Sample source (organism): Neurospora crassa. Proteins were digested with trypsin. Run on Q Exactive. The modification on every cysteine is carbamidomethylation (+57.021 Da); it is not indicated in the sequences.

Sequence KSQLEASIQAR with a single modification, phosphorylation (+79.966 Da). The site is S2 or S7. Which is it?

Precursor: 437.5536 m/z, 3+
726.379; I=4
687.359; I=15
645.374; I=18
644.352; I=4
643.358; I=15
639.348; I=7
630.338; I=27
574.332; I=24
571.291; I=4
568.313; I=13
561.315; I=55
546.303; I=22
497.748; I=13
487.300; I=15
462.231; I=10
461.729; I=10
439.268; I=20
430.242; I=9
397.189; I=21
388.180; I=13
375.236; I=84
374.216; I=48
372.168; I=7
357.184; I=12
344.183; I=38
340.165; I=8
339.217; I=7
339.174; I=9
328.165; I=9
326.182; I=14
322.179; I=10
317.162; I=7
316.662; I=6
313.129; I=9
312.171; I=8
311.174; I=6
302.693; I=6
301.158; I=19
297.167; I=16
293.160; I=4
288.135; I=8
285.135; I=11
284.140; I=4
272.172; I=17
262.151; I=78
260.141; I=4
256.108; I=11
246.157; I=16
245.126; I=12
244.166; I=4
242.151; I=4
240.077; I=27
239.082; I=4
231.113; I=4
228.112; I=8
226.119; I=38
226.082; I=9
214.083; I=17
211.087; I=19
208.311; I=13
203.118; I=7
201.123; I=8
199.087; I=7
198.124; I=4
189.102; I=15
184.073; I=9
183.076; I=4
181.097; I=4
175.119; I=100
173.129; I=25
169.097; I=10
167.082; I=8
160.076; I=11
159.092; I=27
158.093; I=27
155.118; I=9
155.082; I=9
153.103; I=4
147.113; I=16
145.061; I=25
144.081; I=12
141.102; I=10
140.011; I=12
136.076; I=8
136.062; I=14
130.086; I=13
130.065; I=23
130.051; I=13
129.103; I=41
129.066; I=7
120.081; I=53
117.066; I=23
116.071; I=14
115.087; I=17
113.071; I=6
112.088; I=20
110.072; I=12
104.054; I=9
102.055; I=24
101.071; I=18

The modification is placed on S2, which gives KS(ph)QLEASIQAR. Evidence: y5 at 574.332 and y6 at 645.374. Fits S2. Does not fit S7.

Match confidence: 99%
Assigned peaks:
- 101.071: imm(Q)
- 102.055: imm(E)
- 112.088: imm(R-17)
- 158.093: y1-17
- 175.119: y1
- 198.124: b2-98
- 246.157: y2
- 326.182: b3-98
- 374.216: y3
- 439.268: b4-98
- 487.300: y4
- 568.313: b5-98
- 574.332: y5
- 639.348: b6-98
- 645.374: y6
- 726.379: b7-98